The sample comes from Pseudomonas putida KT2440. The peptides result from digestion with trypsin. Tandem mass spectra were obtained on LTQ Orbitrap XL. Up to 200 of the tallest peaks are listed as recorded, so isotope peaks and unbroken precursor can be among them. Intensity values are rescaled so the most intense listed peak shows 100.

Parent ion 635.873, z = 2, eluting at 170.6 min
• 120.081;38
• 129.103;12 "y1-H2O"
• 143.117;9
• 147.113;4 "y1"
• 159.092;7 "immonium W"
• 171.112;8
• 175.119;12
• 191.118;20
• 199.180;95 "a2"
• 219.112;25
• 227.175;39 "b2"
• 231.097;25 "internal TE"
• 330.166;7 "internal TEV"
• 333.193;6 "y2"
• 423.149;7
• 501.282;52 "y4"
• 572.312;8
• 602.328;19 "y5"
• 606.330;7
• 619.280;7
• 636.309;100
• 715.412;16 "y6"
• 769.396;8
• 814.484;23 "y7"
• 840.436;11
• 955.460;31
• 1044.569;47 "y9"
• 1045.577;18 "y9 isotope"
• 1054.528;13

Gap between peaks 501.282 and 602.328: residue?
Here the gap is 101.046, a match for threonine (T) with its residue mass of 101.048.

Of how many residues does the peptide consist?
The peptide is 11 residues long.

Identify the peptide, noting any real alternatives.
LITEVLTPAWK [secure]
Further peaks fit a co-eluting peptide: FAVDAYVNFAR, 2+, precursor 636.82. Ions: y1 = 175.119, b2 = 219.112, y6 = 769.396, y7 = 840.436, y8 = 955.460, y9 = 1054.528